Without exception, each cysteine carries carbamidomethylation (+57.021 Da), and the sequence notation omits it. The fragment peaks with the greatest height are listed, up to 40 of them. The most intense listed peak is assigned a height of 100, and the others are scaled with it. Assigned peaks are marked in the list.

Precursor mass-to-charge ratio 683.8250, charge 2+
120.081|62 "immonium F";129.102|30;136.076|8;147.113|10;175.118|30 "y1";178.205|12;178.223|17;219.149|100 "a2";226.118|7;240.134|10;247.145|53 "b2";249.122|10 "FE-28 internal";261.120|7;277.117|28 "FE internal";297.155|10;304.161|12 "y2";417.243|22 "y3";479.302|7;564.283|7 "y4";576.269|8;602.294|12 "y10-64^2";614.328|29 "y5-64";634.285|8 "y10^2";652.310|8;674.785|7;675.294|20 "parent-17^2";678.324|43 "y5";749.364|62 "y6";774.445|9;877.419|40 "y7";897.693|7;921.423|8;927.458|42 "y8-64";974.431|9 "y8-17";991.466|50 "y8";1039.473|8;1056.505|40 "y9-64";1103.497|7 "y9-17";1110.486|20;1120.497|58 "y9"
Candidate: VFENQANM(ox)LER - 99%
Mods: oxidation on M8
Monoisotopic mass: 1365.6347 Da
Error: +0.5 ppm
Cleavages seen: 10 of 10
Precursor neutral mass: 1365.635 Da
Order not shown by the fragments: none

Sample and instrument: Sample conditions: run type: standard; material: synthetic tryptic peptide pool. Acquisition details: instrument Orbitrap Fusion ETD, fragmentation HCD. Source: synthetic peptides.